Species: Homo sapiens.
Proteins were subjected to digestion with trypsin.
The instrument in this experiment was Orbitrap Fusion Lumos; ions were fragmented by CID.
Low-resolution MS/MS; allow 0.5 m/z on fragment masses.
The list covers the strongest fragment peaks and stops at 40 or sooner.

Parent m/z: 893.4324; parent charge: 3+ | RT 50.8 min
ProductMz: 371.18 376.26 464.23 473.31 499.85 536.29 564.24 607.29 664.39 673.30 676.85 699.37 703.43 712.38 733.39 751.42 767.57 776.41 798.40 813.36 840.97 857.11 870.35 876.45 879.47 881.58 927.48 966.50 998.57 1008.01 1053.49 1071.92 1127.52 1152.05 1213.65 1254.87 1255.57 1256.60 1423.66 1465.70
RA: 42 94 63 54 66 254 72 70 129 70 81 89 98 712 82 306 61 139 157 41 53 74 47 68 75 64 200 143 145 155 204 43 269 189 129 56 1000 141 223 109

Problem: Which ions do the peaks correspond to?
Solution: {"y1 +K[TMT6plex]": 376.26, "y2 +C[Carbamidomethyl]": 536.29, "y3 +Q": 664.39, "y4 +S": 751.42, "y5 +Q": 879.47, "y6 +S": 966.50, "y7 +S": 1053.49, "y8 +C[Carbamidomethyl]": 1213.65, "y8²⁺": 607.29, "y10 +PL": 1423.66, "y10²⁺": 712.38, "y11²⁺ +Q": 776.41, "y12²⁺ +E": 840.97, "y13²⁺ +A": 876.45, "b2 +[TMT6plex]-NE": 473.31, "b4 +PE": 699.37, "b5 +V": 798.40, "b6 +E": 927.48, "b6²⁺": 464.23, "b7 +A": 998.57, "b7²⁺": 499.85, "b8 +E": 1127.52, "b8²⁺": 564.24, "b9 +Q": 1255.57, "b10²⁺ +P": 676.85, "b11 +L": 1465.70, "b12²⁺ +C[Carbamidomethyl]": 813.36, "b13²⁺ +S": 857.11, "b16²⁺ +SQS": 1008.01, "b17²⁺ +Q": 1071.92, "b18²⁺ +C[Carbamidomethyl]": 1152.05, "y10-H2O²⁺": 703.43, "y11-H2O²⁺": 767.57, "b11²⁺ or y4-H2O": 733.39, "b9 M+1": 1256.60}

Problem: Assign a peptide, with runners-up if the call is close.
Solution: [TMT6plex]-NEPEVEAEQPLC[Carbamidomethyl]SSQSQC[Carbamidomethyl]K[TMT6plex]
Probability: 99%